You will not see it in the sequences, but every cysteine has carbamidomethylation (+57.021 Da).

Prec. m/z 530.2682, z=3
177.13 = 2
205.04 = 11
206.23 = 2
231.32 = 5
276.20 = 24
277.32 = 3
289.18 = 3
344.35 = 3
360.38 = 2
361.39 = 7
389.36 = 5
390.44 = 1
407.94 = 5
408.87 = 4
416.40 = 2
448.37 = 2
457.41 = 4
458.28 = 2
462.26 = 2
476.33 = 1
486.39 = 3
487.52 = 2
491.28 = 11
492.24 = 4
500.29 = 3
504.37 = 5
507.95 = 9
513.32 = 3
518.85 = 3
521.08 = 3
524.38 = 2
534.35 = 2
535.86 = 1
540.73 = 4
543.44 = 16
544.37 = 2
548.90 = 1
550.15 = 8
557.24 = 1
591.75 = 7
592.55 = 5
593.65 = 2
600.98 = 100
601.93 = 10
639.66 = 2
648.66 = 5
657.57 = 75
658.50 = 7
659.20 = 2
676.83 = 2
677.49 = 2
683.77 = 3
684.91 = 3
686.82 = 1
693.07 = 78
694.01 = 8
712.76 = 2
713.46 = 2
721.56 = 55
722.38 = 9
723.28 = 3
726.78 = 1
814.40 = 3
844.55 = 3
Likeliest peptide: FGALDATVHSVMANR (confidence 99%)
PTMs: none | Molecular formula: C68H109N21O21S | Precursor mass error: +0.0 ppm | Precursor neutral mass: 1587.783 Da | Order not shown by the fragments: T7-V8, H9-S10, M12-A13, N14-R15
Interpreted peaks:
289.18  y2
491.28  y4
814.40  y7
407.94  y7^2+
507.95  y9^2+
543.44  y10^2+
600.98  y11^2+
657.57  y12^2+
693.07  y13^2+
721.56  y14^2+
205.04  b2
276.20  b3
389.36  b4
504.37  b5
500.29  b10^2+
486.39  b5-H2O
390.44  b4 M+1
492.24  y4 M+1

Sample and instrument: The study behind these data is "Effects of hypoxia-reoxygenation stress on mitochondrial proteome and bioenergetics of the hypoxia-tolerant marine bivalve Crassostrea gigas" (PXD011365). Species sampled: Magallana gigas. Sample conditions: material: gill mitochondria; extract: phosphoprotein-enriched mitochondrial proteins. The digest was prepared with trypsin. MS2 resolution: low (0.5 m/z tolerance).